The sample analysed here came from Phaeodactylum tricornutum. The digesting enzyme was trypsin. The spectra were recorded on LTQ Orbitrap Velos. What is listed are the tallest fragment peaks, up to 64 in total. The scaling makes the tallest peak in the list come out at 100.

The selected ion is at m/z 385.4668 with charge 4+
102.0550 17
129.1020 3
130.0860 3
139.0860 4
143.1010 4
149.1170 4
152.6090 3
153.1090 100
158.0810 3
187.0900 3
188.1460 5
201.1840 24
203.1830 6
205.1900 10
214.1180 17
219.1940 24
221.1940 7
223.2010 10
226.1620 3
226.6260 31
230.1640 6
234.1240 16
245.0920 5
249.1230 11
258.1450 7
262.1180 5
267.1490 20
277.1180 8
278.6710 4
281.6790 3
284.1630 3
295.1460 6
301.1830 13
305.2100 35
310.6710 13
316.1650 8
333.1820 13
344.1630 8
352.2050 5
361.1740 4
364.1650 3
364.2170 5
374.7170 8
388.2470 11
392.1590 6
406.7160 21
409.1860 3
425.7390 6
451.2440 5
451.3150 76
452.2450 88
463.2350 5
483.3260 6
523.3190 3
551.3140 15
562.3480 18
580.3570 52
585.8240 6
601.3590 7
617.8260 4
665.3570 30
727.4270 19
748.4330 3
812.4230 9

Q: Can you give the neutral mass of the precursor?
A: 1537.838 Da, which is the difference m/z − 1.00728 multiplied by 4.

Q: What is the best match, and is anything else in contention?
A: (+304.21)-M(+15.99)VNFFEK(+304.21)
ID confidence: 0.99
Could also be: none in contention

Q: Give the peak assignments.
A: 102.0550 immonium E, 226.1620 y1 2+, 281.6790 y2-H2O 2+, 305.2100 whole tag, 364.2170 y3 2+, 409.1860 internal-NFF, 451.3150 y1, 452.2450 b1, 523.3190 a2, 551.3140 b2, 562.3480 y2-H2O, 580.3570 y2, 601.3590 b3-CH4SO, 665.3570 b3, 727.4270 y3, 812.4230 b4

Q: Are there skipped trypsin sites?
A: None.

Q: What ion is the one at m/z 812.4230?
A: That's b4 at m/z 812.4230, in other words the first 4 residues (MVNF), charge 1+.